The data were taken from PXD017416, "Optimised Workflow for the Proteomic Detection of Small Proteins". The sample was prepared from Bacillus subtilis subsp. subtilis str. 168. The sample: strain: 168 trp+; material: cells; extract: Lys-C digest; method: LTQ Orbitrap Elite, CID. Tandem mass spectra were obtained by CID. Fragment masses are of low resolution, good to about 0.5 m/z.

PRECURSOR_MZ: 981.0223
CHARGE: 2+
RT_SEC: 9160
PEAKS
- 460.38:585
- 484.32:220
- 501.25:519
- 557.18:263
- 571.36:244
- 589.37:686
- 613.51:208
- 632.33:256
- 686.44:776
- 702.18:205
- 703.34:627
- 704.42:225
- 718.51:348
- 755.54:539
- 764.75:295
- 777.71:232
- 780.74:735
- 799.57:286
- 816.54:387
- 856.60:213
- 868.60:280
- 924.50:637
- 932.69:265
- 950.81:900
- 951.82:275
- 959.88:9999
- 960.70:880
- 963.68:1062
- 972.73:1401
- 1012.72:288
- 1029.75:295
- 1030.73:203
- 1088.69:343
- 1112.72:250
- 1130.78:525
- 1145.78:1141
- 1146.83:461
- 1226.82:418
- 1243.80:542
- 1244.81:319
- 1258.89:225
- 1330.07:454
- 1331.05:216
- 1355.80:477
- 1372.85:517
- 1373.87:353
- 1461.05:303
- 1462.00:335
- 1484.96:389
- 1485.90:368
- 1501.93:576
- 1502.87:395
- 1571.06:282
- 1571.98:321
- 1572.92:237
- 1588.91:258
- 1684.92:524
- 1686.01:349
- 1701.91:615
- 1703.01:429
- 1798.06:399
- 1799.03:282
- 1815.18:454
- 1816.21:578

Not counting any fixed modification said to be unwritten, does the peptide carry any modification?
Yes, report carbamylation on the N-terminus.

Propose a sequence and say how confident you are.
(+43.01)-ATGEVMAIGRTLEESLLK - 85%; or none of these - 15%

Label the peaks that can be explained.
1145.78 y10 | 780.74 y14^2 | 589.37 y5 | 703.34 b7 | 1701.91 b16 | 460.38 y4 | 1816.21 b17 iso1 | 1501.93 b14 | 1243.80 b12 | 1130.78 b11 | 1684.92 b16-17 | 501.25 b5 | 1372.85 b13 | 1355.80 b13-17 | 1146.83 y10 iso1 | 1330.07 y12 | 1815.18 b17 | 1703.01 b16 iso1 | 1226.82 b12-17 | 1798.06 b17-17 | 1502.87 b14 iso1 | 1484.96 b14-17 | 816.54 b8 | 1485.90 b14-17 iso1 | 1373.87 b13 iso1 | 1686.01 b16-17 iso1 | 718.51 y6 | 1088.69 y9 | 1462.00 y13 iso1 | 1571.98 b15-17 | 1244.81 b12 iso1 | 1461.05 y13 | 1029.75 b10 | 1012.72 b10-17 | 1799.03 b17-17 iso1 | 932.69 y8 | 1588.91 b15 | 632.33 b6 | 1112.72 b11-18 | 1572.92 b15-17 iso1 | 704.42 b7 iso1 | 1258.89 y11 | 1331.05 y12 iso1 | 1030.73 b10 iso1

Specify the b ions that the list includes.
b5, b6, b7, b8, b10, b11, b12, b13, b14, b15, b16 and b17.